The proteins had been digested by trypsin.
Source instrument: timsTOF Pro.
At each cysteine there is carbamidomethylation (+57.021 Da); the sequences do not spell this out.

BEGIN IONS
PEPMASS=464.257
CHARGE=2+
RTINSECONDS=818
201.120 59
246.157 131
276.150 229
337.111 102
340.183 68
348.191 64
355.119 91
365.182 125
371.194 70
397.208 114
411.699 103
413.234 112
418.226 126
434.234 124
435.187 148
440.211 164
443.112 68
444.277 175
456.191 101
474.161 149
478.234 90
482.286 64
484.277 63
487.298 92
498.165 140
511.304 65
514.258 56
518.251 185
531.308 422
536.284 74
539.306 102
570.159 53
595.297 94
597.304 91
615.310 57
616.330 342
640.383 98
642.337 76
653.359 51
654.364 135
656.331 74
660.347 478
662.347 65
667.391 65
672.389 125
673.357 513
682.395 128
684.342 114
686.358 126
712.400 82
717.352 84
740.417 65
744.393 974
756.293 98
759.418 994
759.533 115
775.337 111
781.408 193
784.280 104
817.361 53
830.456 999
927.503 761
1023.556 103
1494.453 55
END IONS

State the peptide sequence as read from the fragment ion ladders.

The uncharged mass of the precursor at m/z 464.257 (2+) is 926.499 Da.

y series, read from the C-terminus, beginning at water plus a proton (19.018):
y2 276.150: +257.132 = tentatively A + W, or E + K, or R + T, order unknown
y4 418.226: +142.076 = possibly A + A
y5 531.308: +113.082 = L/I
y6 660.347: +129.039 = E
y7 759.418: +99.071 = V
y8 830.456: +71.038 = A
Last y ion to MH+: 97.05 = P

From the N-terminus, the b series, with one proton (1.007) as its origin:
b ion 397.208: +396.201 = residues not identified by this step
b ion 781.408: +384.200 = residues not identified by this step
End of the b ladder to MH+ - H2O: 128.09 = K

The complement of y 276.150 lies 129.04 from b 781.408: E

From these steps alone: PAVEL<gap 142.076>EK. Mass does not tell L from I, so L stands for either.

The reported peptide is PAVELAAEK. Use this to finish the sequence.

The gap of 142.076 is AA, calculated 142.074.
The peptide's calculated mass is 926.507 Da.

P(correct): 0.99
Peaks accounted for: 276.150 (y2) | 397.208 (b4) | 413.234 (internal AVEL) | 418.226 (y4) | 531.308 (y5) | 642.337 (y6-H2O) | 660.347 (y6) | 759.418 (y7) | 781.408 (b8) | 830.456 (y8) | 927.503 (precursor)